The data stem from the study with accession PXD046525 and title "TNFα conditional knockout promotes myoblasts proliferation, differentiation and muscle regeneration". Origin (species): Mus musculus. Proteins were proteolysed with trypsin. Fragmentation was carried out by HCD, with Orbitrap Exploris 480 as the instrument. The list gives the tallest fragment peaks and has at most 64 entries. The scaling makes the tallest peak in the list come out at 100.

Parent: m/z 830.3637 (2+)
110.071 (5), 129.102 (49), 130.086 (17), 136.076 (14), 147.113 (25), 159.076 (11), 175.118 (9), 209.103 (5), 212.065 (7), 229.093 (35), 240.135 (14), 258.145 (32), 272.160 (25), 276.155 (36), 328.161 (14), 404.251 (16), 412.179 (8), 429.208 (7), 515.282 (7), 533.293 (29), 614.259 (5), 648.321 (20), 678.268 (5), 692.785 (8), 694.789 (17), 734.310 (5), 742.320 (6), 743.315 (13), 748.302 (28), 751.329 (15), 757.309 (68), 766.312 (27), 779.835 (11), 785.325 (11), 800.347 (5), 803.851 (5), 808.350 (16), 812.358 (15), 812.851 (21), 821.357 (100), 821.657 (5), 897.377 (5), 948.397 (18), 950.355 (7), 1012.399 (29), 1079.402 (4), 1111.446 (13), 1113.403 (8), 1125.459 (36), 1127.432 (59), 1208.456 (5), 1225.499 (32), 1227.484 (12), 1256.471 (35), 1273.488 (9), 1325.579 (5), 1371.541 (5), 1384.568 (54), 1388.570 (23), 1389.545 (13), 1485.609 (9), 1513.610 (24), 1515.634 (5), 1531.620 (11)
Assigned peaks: 129.102 y1-H2O, 130.086 y1-NH3, 136.076 immonium Y, 147.113 y1, 159.076 b2, 258.145 y2-H2O, 272.160 b3, 276.155 y2, 404.251 y3, 515.282 y4-H2O, 533.293 y4, 648.321 y5, 692.785 b11(2+), 694.789 y10(2+), 742.320 y11-H2O(2+), 748.302 b12-H2O(2+), 751.329 y11(2+), 757.309 b12(2+), 779.835 y12(2+), 785.325 y6, 821.357 parent-H2O(2+), 948.397 y7, 1012.399 b8, 1111.446 y8, 1127.432 b9, 1225.499 y9, 1256.471 b10, 1371.541 y10-NH3, 1384.568 b11, 1388.570 y10, 1485.609 a12, 1513.610 b12
Sequence: TGLYNYYDDEKEK plus a sodium ion in place of a proton (+21.982 Da), site not determined (highly likely)
Protein's organism: Mus musculus; Observed mass: 1658.713 Da